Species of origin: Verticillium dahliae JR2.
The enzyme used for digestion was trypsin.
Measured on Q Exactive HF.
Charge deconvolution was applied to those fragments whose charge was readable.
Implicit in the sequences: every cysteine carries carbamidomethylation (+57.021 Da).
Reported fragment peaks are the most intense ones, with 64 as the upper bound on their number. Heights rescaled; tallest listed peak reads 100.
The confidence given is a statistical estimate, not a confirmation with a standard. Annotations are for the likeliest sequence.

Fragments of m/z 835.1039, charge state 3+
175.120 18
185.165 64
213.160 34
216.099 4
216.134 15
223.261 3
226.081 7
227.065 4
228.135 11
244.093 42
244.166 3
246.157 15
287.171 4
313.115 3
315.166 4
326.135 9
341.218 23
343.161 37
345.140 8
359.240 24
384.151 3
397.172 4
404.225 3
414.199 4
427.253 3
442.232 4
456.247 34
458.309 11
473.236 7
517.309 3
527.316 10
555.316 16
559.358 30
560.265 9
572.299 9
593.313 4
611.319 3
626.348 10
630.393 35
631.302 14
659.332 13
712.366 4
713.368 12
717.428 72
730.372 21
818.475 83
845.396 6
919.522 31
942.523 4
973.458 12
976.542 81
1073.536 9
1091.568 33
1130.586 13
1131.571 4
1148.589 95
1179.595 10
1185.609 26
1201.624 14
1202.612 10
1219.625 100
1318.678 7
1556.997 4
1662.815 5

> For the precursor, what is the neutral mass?
2502.290 Da. Working: subtract the proton mass 1.00728 from the m/z, then multiply by 3.

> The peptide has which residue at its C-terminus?
It is arginine (R).

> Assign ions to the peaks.
175.120 -> y1; 246.157 -> y2; 359.240 -> y3; 458.309 -> y4; 559.358 -> y5; 630.393 -> y6; 717.428 -> y7; 818.475 -> y8; 919.522 -> y9; 976.542 -> y10; 1091.568 -> y11; 1148.589 -> y12; 1219.625 -> y13; 1318.678 -> y14; 1662.815 -> y17; 213.160 -> b2; 341.218 -> b3; 456.247 -> b4; 555.316 -> b5; 626.348 -> b6; 942.523 -> b9; 1185.609 -> b11; 593.313 -> b11^2+; 1130.586 -> y12-H2O; 1131.571 -> y12-NH3; 1201.624 -> y13-H2O; 1202.612 -> y13-NH3; 1073.536 -> y22-NH3^2+; 185.165 -> a2; 527.316 -> a5; 216.099 -> int(TN); 216.134 -> int(SK); 228.135 -> int(VQ); 244.093 -> int(QD); 287.171 -> int(ASK); 343.161 -> int(VQD); 345.140 -> int(TNE); 414.199 -> int(QDVA); 442.232 -> int(VQDV); 473.236 -> int(KTNE)

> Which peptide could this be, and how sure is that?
{"LVQDVASKTNEVAGDGTTSATVLAR": "firm"}